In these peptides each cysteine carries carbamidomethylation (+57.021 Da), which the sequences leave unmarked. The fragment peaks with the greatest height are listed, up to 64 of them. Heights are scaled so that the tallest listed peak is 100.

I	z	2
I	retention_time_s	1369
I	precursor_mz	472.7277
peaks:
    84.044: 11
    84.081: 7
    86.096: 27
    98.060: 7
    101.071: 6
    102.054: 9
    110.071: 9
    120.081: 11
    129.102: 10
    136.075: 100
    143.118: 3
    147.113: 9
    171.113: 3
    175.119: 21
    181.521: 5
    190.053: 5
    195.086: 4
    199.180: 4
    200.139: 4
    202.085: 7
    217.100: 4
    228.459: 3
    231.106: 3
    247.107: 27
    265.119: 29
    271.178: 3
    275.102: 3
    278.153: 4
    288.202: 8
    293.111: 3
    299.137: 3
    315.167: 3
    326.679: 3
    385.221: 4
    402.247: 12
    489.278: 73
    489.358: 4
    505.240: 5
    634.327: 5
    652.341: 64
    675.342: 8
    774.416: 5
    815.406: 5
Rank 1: EYYSNIR (high)
Intensity explained: 70%
Measured neutral mass: 943.441 Da
Fragment matches: immonium E-H2O at 84.04, immonium L/I at 86.10, a(1) at 102.05, immonium Y at 136.08, y(1) at 175.12, a(2) at 265.12, y(2)-NH3 at 271.18, b(2)-H2O at 275.10, y(2) at 288.20, b(2) at 293.11, internal-SNI at 315.17, y(3)-NH3 at 385.22, y(3) at 402.25, y(4) at 489.28, y(5)-H2O at 634.33, y(5) at 652.34, y(6) at 815.41

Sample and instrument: Sample: Toxoplasma gondii ME49. The sample: strain: ME49; extract: in-gel tryptic digest. The sample was digested using trypsin. These spectra were measured on Orbitrap Eclipse.